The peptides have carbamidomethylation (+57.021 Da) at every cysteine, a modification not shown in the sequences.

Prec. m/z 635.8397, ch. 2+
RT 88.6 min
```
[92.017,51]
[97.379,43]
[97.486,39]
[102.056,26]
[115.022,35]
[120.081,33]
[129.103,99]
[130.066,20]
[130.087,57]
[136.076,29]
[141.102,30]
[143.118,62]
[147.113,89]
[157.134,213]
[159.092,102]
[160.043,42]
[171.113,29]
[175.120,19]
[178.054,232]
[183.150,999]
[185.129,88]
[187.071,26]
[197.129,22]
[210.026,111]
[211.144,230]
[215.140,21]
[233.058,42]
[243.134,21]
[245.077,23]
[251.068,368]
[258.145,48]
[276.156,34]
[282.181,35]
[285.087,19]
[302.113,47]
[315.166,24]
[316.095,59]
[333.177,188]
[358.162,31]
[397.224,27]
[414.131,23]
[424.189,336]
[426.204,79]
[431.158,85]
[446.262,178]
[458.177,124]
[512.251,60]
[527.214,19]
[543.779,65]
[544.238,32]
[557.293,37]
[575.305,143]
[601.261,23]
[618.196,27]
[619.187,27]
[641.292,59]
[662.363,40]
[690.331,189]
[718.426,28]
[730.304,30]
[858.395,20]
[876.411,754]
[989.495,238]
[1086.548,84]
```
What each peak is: 147.113: y1; 276.156: y2; 333.177: y3; 446.262: y4; 575.305: y5; 690.331: y6; 876.411: y7; 989.495: y8; 1086.548: y9; 543.779: y9++; 185.129: b2; 282.181: b3; 129.103: y1-H2O; 130.087: y1-NH3; 258.145: y2-H2O; 315.166: y3-H2O; 557.293: y5-H2O; 858.395: y7-H2O; 157.134: a2; 143.118: int. LG-CO; 171.113: int. LG; 183.150: int. PI-CO; 187.071: int. GE; 211.144: int. PI; 215.140: int. EL-CO; 243.134: int. EL; 245.077: int. DE; 302.113: int. WD; 358.162: int. DEL; 397.224: int. PIW; 431.158: int. WDE; 512.251: int. PIWD; 544.238: int. IWDE; 641.292: int. PIWDE; 102.056: imm E; 159.092: imm W
Peptide matches:
1. LAPIWDELGEK | 99%
Chemical formula: C59H91N13O18; Share of listed intensity explained: 70%; Bond coverage: 9 of 10; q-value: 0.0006; Precursor neutral mass: 1269.665 Da; Stretches of unproven order: L1-A2

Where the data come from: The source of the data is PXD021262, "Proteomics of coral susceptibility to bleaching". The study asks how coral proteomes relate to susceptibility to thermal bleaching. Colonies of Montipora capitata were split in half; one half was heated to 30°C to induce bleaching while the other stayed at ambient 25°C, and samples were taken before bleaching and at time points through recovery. Experimental condition: organism: Montipora capitata; material: coral tissue and skeletal matrix. The protease used was trypsin. Setup: Q Exactive, HCD.